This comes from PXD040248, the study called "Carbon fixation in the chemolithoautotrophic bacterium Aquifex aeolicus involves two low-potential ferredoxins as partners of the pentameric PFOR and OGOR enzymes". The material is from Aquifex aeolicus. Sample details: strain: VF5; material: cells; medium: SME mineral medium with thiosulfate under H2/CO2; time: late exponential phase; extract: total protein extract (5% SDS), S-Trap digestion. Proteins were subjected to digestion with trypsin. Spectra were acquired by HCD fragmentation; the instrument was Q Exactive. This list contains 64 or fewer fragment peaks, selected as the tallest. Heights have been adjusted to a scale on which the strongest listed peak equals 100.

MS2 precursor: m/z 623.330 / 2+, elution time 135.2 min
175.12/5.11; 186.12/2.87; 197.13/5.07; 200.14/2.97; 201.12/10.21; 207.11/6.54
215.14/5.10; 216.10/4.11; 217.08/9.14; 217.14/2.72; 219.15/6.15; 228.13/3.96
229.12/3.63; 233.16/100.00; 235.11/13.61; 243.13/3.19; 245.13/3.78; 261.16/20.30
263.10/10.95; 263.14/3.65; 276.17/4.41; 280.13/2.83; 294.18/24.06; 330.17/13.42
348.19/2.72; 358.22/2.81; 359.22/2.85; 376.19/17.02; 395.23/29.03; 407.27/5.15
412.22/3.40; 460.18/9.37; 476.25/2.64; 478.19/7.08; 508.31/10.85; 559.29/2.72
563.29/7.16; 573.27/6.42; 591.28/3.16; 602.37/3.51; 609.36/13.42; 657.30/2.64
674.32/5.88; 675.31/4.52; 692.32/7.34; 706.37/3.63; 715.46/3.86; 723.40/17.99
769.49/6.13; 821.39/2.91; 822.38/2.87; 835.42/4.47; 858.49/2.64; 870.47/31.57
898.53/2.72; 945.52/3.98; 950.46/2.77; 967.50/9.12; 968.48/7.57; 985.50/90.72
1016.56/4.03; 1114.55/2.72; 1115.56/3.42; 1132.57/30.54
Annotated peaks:
197.13: internal TL-H2O
215.14: internal TL
216.10: internal NT
233.16: a2
235.11: internal FD-CO
261.16: b2
263.10: internal FD
276.17: y2-H2O
294.18: y2
348.19: a3
376.19: b3
395.23: y3
476.25: internal FNTL
508.31: y4
609.36: y5
706.37: y6-NH3
723.40: y6
870.47: y7
967.50: y8-H2O
985.50: y8
1114.55: y9-H2O
1115.56: y9-H2O 13C
1132.57: y9
Candidate sequences:
- LFDFNTLTFK: 0.99
Theoretical neutral mass: 1244.6441 Da | Matched intensity: 70% | Cleavages seen: 8 of 9 | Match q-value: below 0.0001 | Species: Aquifex aeolicus